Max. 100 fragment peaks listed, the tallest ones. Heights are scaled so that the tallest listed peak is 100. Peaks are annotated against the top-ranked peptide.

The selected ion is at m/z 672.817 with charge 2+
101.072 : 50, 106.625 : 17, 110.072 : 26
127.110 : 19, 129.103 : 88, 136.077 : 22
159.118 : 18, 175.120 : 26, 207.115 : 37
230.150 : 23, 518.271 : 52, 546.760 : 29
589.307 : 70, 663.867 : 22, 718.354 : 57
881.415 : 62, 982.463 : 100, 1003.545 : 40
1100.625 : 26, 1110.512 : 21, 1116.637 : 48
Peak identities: y1 +R (175.120) | y5 (518.271) | y6 +A (589.307) | y7 +E (718.354) | y8 +Y (881.415) | y9 +T (982.463) | y10 +Q (1110.512) | y10-H2O++ (546.760) | a2 (207.115) | Imm-Q (101.072) | Imm-Y (136.077)
Possible peptides:
1. AYQTYEAGNTAR (0.99)
Chemical formula: C57H85N17O21
Intensity explained: 62%
Cleavages seen: 7 of 11
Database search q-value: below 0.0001
Protein: DUF445 domain-containing protein (DEACI_1046, A0A8S0VW58)
Position in protein: 222-233
Measured neutral mass: 1343.619 Da
Residues whose order the peaks leave open: A1-Y2, G8-A11

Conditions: Derived from Acididesulfobacillus acetoxydans. Sample conditions: strain: DSM 29876; material: cells; medium: anoxic basal medium with glycerol and yeast extract; time: mid-exponential phase; treatment: nitrate as electron acceptor (20 mM nitrate). Proteins were proteolysed with trypsin. Spectra were acquired by HCD fragmentation; the instrument was Orbitrap Exploris 480.